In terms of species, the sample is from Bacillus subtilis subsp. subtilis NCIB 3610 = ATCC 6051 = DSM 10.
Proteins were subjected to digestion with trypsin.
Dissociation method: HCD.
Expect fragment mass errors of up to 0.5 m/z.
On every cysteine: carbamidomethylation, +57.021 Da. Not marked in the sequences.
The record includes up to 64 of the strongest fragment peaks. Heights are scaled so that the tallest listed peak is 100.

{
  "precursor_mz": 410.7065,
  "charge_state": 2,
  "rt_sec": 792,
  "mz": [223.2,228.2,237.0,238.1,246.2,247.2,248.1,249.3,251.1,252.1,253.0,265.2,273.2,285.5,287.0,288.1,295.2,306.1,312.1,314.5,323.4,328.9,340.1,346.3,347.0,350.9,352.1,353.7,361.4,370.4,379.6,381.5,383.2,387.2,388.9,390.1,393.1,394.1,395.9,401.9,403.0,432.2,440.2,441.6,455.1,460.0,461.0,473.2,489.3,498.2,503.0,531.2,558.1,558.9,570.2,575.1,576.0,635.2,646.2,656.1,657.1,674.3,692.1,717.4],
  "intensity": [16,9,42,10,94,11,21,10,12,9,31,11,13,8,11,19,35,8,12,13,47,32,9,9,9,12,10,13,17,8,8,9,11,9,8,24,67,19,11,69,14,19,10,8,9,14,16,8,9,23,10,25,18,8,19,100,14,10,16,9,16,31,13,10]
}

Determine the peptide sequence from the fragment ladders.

The uncharged mass of the precursor at m/z 410.7065 (2+) is 819.398 Da.

Stepping through the y ions from the C-terminus, beginning from water plus a proton (19.018):
y2 246.2: +227.2 = a gap (could be A + R, or K/Q + V, or L/I + N, in either order)
y3 361.4: +115.2 = D
y4 498.2: +136.8 = H
y5 635.2: +137.0 = H
From the final y ion to the whole peptide (MH+): 185.2 = a gap (could be A + N, or G + K/Q, in either order)

b series read N-terminus first; origin at a proton (1.007):
b 323.4: +322.4 = a gap (residues unknown)
b 575.1: +251.7 = a gap (could be D + H, in either order)
b 674.3: +99.2 = V
Beyond the last b ion, up to the whole peptide (MH+, less water): 128.1 = K/Q

These singly charged ions give only part of the sequence: <185.2>HHDV(K/Q).

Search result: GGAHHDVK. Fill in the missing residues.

The gap of 185.2 is GGA, calculated 185.080.
Calculated mass 819.399 Da; observed 819.398 Da.

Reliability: firm, 99%
Peaks accounted for: 246.2 -> y2; 361.4 -> y3; 498.2 -> y4; 635.2 -> y5; 323.4 -> b4; 575.1 -> b6; 674.3 -> b7; 401.9 -> precursor-H2O 2+; 576.0 -> b6 M+1